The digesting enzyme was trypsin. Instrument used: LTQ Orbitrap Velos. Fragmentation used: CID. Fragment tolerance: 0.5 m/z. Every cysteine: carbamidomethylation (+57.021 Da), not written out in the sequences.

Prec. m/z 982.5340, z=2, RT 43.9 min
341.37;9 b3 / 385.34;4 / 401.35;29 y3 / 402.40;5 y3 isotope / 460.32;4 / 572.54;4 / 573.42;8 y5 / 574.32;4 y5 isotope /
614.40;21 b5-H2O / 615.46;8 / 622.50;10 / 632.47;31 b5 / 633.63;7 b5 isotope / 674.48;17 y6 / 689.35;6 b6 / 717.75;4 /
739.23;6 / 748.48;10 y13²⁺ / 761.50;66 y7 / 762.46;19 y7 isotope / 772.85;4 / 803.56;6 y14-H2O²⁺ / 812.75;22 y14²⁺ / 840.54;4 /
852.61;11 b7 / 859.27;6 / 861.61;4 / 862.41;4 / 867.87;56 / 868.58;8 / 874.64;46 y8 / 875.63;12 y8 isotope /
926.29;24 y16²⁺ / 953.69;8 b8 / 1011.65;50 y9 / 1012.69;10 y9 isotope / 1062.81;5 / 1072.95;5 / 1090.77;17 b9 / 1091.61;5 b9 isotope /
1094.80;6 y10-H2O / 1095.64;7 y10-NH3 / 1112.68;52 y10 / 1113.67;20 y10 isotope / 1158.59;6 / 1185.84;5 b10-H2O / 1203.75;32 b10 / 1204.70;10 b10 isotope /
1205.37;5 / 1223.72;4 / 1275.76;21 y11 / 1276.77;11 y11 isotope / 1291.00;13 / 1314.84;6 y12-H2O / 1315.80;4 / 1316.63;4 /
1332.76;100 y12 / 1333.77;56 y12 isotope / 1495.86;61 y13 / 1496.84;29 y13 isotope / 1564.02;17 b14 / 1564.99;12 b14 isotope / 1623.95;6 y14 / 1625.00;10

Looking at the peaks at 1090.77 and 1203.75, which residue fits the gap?
The interval measures 112.98 and matches leucine or isoleucine (L/I), residue mass 113.08.

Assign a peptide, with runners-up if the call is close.
IVQKYGYTHLSTGDLLR [very high, 99%]

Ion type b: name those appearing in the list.
b3, b5, b6, b7, b8, b9, b10 and b14.

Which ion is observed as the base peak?
m/z 1332.76 corresponds to y12, i.e. the last 12 residues (GYTHLSTGDLLR), charge 1+.

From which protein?
Adenylate kinase isoenzyme 1 (AK1, P00571), residues 28 to 44; the same sequence is also encoded elsewhere (other genes: 4).

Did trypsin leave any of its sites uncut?
Missed cleavage count: 1; located after K4.